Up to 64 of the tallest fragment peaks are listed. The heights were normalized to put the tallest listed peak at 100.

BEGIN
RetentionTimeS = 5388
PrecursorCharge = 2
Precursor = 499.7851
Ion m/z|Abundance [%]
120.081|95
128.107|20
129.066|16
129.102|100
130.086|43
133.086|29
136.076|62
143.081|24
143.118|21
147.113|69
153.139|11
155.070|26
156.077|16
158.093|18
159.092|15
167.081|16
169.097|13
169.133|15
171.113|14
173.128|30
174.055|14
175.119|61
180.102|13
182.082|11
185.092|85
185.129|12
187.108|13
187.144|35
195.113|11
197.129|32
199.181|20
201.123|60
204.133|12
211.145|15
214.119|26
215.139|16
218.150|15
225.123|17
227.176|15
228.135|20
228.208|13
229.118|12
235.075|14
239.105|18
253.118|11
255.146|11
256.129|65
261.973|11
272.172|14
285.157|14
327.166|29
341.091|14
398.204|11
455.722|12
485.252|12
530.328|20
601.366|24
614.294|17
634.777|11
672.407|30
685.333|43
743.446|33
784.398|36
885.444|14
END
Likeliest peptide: [Acetyl]-AAAAAAALQAK (prob. 0.90)
Mods: acetylation on the N-terminus; Elemental formula: C43H75N13O14; Calculated monoisotopic mass: 997.5556 Da; Explained intensity: 40%; Bond coverage: 7 of 10; Protein: Large ribosomal subunit protein uL4 (RPL4, P36578); Residues: 354-364; Species: Homo sapiens; Order taken from the database: A1-A2, A7-Q9
Ions assigned:
- 129.102: y1-18
- 185.092: b2
- 147.113: y1
- 256.129: b3
- 201.123: y2-17
- 130.086: y1-17
- 743.446: y8
- 672.407: y7
- 327.166: b4
- 214.119: internal AAA
- 601.366: y6
- 228.135: a3
- 530.328: y5
- 167.081: b2-18
- 218.150: y2
- 285.157: internal AAAA
- 398.204: b5

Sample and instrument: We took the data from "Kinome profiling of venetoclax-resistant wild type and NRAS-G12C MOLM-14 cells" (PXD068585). Taxon: Homo sapiens. The sample: strain: MOLM-14; material: cells; genotype: NRAS G12C; extract: multiplexed kinase inhibitor bead enrichment. Peptides were produced with trypsin as the protease. MS/MS on Q Exactive HF, fragmentation by HCD.